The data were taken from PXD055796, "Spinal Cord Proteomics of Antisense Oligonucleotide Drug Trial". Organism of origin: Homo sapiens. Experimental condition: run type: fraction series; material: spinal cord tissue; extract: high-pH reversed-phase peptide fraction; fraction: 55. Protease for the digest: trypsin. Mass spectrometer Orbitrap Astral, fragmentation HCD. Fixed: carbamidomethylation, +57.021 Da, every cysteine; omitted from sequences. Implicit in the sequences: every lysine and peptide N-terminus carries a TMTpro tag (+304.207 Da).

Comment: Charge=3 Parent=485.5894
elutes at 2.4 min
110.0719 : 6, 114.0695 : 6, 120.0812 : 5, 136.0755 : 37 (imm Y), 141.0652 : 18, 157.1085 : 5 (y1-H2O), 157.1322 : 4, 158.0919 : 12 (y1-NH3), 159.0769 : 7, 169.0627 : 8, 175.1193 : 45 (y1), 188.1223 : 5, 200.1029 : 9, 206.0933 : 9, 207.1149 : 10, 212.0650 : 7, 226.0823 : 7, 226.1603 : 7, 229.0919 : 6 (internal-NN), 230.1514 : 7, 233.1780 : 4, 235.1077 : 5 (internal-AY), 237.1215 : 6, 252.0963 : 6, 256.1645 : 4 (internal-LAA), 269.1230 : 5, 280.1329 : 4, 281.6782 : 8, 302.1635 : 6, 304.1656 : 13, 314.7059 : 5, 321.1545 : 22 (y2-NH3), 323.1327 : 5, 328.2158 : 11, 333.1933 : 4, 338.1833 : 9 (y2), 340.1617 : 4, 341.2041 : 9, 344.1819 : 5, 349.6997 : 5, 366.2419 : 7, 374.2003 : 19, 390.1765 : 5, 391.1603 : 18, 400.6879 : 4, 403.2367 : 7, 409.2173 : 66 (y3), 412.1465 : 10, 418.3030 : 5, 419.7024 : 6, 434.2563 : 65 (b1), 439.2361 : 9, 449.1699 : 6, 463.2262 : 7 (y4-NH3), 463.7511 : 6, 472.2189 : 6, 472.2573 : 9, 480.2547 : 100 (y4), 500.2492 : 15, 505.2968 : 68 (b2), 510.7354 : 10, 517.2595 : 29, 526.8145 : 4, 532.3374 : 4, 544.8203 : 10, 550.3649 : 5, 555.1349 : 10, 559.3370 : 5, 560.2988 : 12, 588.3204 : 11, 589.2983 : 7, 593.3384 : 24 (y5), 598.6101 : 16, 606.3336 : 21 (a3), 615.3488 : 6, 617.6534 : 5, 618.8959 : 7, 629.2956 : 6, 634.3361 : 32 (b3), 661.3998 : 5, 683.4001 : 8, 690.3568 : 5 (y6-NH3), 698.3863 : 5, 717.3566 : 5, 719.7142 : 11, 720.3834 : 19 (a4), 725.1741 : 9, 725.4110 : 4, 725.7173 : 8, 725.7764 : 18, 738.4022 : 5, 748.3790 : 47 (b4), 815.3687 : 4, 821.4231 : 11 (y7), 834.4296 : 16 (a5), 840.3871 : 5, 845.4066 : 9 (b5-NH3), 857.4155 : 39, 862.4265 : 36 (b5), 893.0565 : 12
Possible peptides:
- EAENNLAAYR [very strong, 99%]
Cleavages seen: 9 of 9 | Source protein: Glial fibrillary acidic protein (GFAP, P14136) | Location: 164-173 | Organism: Homo sapiens | Observed mass: 1453.746 Da | Specificity: one end was not made by the enzyme